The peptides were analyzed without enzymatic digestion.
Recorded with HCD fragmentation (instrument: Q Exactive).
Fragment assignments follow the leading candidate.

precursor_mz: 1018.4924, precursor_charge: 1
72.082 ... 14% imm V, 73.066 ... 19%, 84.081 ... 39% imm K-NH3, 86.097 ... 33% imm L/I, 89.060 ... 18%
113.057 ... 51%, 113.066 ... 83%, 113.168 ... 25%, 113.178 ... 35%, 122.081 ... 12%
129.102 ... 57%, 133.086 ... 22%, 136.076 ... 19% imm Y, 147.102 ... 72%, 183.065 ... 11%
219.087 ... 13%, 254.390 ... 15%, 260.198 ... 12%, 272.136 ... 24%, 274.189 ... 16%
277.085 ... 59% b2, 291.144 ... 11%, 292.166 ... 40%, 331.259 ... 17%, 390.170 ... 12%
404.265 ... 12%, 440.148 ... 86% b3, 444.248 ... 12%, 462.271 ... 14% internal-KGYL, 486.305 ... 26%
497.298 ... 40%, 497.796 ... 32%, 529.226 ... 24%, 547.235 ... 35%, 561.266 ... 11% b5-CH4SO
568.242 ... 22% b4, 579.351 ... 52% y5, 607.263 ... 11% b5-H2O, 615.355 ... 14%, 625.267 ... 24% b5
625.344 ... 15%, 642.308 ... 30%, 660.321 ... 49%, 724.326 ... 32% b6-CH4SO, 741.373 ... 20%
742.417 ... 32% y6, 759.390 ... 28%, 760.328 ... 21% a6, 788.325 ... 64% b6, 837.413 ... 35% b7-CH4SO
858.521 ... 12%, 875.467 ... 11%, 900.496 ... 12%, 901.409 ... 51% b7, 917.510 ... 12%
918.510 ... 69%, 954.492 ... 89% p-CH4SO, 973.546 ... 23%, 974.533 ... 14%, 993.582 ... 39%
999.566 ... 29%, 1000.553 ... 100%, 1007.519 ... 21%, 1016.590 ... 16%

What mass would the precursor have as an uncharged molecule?
Subtract 1.00728 from the m/z and multiply the result by 1: 1017.485 Da.

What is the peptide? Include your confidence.
M(ox)EYKGYLV
ID confidence: 99%
Could also be: none close

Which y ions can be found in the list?
y5 and y6.

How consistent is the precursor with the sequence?
theoretical_mz=1018.4914; error=+1.0 ppm.

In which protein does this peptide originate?
Small nuclear ribonucleoprotein F (SNRPF, P62306), residues 27 to 34.

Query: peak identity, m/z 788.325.
m/z 788.325, ion b6, the first 6 residues (MEYKGY), charge 1+.